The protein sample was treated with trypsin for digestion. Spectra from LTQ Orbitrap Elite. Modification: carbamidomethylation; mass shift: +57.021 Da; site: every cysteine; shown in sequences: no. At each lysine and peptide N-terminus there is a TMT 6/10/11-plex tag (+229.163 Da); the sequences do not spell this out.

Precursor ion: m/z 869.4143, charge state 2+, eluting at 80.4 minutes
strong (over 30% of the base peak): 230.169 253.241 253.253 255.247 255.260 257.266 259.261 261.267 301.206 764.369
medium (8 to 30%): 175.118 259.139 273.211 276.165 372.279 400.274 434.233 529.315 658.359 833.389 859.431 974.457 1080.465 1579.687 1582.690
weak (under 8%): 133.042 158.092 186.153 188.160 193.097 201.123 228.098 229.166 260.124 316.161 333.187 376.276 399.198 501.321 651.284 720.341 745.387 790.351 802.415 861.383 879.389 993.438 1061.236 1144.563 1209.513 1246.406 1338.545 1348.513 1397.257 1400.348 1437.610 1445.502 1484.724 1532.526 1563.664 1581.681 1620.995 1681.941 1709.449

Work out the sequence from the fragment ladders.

Precursor at m/z 869.4143 and 2+, hence neutral mass 1736.814 Da.

Reading the y ions from the C-terminus, with water plus a proton (19.018) as the start:
y1 175.118: +156.100 = R
y2 276.165: +101.047 = T
y3 333.187: +57.022 = G
y4 434.233: +101.046 = T
y6 651.284: +217.051 = a gap that may be C(+57.02) + G (this step gives no order)
y7 764.369: +113.085 = L/I
y8 879.389: +115.020 = tentatively D
y 993.438: +114.049 = tentatively N, or G + G
y 1080.465: +87.027 = S
y 1209.513: +129.048 = E
y 1338.545: +129.032 = E
y 1437.610: +99.065 = V
From the end of the y ladder to the whole peptide (MH+): 300.21 = A with the terminal +229.16

The b series is read from the N-terminus and starts from a proton (1.007):
b1 301.206: +300.199 = A with the terminal +229.16
b2 400.274: +99.068 = V
b3 529.315: +129.041 = E
b4 658.359: +129.044 = E
b5 745.387: +87.028 = S
b6 802.415: +57.028 = G
b7 859.431: +57.016 = G
b8 974.457: +115.026 = tentatively D
b10 1144.563: +170.106 = a gap that may be A + V, or G + L/I (this step gives no order)

The complement of y 651.284 lies 57.02 from b 1144.563: G
The complement of y 434.233 lies 160.03 from b 1144.563: C(+57.02)

These steps get as far as AVEESGG<gap 115.026>LGCTGTR, leaving the gaps open. I and L are not distinguished.

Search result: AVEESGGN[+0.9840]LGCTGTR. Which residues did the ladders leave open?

115.026: N[+0.9840], 115.027 by calculation
Peptide mass: 1736.820 Da (calculated).

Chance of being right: 99%
Matched peaks:
- 175.118: y1
- 276.165: y2
- 333.187: y3
- 434.233: y4
- 651.284: y6
- 764.369: y7
- 879.389: y8
- 993.438: y10
- 1080.465: y11
- 1209.513: y12
- 1338.545: y13
- 1437.610: y14
- 301.206: b1
- 400.274: b2
- 529.315: b3
- 658.359: b4
- 745.387: b5
- 802.415: b6
- 859.431: b7
- 974.457: b8
- 1144.563: b10
- 158.092: y1-NH3
- 259.139: y2-NH3
- 316.161: y3-NH3
- 861.383: y8-H2O
- 273.211: a1
- 372.279: a2
- 501.321: a3
- 260.124: TGT internal
- 133.042: immonium C(cam)
- 230.169: cleaved tag